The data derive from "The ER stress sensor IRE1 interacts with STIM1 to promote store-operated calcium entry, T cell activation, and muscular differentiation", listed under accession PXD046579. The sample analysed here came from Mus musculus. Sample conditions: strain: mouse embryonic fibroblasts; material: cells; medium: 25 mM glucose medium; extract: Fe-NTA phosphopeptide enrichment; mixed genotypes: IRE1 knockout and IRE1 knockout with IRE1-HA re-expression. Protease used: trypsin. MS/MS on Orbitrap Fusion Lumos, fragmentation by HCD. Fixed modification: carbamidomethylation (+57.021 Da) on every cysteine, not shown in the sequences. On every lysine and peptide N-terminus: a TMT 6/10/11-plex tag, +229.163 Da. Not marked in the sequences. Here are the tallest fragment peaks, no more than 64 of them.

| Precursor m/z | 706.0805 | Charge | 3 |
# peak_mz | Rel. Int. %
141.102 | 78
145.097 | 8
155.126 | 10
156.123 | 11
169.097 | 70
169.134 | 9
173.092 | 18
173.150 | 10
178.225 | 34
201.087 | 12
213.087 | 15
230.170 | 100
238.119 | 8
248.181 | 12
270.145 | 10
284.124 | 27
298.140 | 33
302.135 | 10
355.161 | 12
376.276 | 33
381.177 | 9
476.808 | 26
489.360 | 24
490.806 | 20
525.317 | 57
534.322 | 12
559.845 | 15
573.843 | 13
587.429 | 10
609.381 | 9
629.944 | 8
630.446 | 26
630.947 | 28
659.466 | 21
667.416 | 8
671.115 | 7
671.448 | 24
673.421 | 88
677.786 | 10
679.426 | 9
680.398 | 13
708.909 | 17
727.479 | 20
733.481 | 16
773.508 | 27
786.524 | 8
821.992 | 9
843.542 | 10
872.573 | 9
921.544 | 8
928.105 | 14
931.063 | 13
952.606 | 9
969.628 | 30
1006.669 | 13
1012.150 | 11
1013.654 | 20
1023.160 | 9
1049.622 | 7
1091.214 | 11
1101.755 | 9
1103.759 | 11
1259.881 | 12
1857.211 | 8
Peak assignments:
  230.17 cleaved tag
  673.42 p-H3PO4³⁺
  525.32 b6-H3PO4²⁺
  376.28 y1
  969.63 y7
  773.51 y5
  476.81 y7-NH3²⁺
  489.36 y2
  659.47 y4
  490.81 b5²⁺
  708.91 b10-H3PO4²⁺
  680.40 b9-H3PO4²⁺
  573.84 b7-H3PO4²⁺
  843.54 b4
  587.43 b1
  952.61 y7-NH3
  872.57 y6
  821.99 b12-H3PO4²⁺
  786.52 b3
  1049.62 b6-H3PO4
Leading candidate: KAQGHS[+79.9663]PVNGLLK
ID confidence: 99%
Theoretical neutral mass: 2115.2174 Da
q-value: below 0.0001
Protein's organism: Mus musculus
Order taken from the database: A2-Q3, G10-L11